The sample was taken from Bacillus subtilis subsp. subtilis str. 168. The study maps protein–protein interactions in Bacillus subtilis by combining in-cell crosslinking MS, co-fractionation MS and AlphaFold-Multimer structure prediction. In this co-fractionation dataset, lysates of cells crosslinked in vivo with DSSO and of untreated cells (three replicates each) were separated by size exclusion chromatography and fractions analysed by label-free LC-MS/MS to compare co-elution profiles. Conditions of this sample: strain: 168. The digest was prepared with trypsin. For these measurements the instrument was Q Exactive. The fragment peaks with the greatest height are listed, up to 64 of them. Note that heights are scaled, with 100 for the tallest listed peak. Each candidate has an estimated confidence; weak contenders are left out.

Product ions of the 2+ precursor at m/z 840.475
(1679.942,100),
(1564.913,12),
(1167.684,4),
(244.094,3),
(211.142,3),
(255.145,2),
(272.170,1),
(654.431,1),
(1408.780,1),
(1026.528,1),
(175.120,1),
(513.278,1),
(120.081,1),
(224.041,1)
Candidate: DQIRPLSSEVGLLPR
Chance of being right: 0.90
Chemical formula: C73H126N22O23
Theoretical neutral mass: 1678.9366 Da
Share of listed intensity explained: 96%
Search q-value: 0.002
Peak annotations: y(1)+ 175.120; y(2)+ 272.170; y(6)+ 654.431; y(11)+ 1167.684; y(14)+ 1564.913; b(2)+ 244.094; b(4)+ 513.278; b(9)+ 1026.528; b(13)+ 1408.780; y(2)-NH3+ 255.145; precursor+ 1679.942